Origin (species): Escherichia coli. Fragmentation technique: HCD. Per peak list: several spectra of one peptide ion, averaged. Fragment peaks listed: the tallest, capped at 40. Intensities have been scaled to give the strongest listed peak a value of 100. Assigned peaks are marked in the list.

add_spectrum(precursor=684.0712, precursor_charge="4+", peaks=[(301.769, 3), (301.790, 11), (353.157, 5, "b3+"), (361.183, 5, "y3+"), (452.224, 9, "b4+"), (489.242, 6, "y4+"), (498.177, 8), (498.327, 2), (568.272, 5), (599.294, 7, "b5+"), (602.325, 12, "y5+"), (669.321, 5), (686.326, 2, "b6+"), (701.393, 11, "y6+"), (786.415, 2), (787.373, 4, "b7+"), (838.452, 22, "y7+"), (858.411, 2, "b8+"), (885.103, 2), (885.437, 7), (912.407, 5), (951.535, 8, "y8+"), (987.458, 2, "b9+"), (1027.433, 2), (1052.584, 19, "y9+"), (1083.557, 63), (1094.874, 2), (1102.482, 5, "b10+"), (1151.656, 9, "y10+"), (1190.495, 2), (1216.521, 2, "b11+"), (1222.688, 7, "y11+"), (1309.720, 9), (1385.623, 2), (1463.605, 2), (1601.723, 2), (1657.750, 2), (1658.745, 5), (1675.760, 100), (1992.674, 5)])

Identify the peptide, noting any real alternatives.
HSQVFSTAEDNQS(ph)AVTIHVLQGER
Confidence: 99%